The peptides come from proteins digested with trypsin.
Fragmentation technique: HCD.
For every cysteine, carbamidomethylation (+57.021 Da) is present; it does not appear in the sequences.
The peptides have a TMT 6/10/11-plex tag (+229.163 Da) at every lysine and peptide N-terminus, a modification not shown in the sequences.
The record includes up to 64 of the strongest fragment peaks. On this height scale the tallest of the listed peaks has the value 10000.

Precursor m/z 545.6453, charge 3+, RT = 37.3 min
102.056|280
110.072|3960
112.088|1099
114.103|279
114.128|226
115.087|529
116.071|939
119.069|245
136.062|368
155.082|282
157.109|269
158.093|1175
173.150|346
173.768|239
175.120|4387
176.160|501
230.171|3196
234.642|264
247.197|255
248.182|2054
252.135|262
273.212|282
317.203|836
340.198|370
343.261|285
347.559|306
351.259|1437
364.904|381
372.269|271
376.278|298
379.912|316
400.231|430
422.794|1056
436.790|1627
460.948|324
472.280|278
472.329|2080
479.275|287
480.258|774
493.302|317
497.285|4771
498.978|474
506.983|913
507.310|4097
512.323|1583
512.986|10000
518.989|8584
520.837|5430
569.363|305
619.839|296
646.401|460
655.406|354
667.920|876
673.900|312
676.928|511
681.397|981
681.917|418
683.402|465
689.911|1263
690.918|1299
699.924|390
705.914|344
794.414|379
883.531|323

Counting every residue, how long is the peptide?
10 residues in total.

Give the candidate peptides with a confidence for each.
KREVS(ph)PPGAR
How sure: almost certain, 99%

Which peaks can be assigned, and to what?
mz,ion
102.06,E immonium
112.09,R-NH3 immonium
157.11,y1-H2O
158.09,y1-NH3
175.12,y1
230.17,cleaved tag
252.14,int. PPG
372.27,b2++
400.23,y4
436.79,b3++
480.26,y5-NH3
497.29,y5
512.99,parent-H3PO4+++
520.84,b5-H3PO4++
569.36,b6-H3PO4++
646.40,b8-H3PO4++
681.92,b9-H3PO4++
794.41,y8-H3PO4

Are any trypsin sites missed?
Count: 2. Location: after K1 and R2.